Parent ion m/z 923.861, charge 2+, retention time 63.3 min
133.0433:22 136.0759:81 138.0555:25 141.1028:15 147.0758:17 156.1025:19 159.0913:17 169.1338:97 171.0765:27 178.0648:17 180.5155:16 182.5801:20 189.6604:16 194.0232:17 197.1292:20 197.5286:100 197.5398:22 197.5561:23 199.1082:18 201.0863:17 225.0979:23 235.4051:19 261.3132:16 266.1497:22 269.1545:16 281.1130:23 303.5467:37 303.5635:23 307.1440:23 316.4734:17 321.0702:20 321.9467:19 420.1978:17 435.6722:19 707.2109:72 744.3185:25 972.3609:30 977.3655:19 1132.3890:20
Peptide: C[Carbamidomethyl]C[Carbamidomethyl]AEADPPAC[Carbamidomethyl]YATVFD [moderate]
Identified fragments: 281.1130 -> y(2), 321.0702 -> b(2), 707.2109 -> b(6), 972.3609 -> b(9), 1132.3890 -> b(10), 133.0433 -> a(1), 266.1497 -> internal-PPA, 136.0759 -> imm Y

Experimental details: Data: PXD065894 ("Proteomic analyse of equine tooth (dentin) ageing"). The sample was sourced from Equus caballus. Dentin powder decalcified with EDTA, then guanidine hydrochloride extraction, dialysis, trypsin digestion, C18 ZipTip desalting; nano-LC C18 90 min gradient, Q Exactive HF DDA top16 HCD, label-free quantification. Experimental condition: material: dentin. Peptides were generated by digestion with trypsin. Mass spectrometer: Q Exactive HF.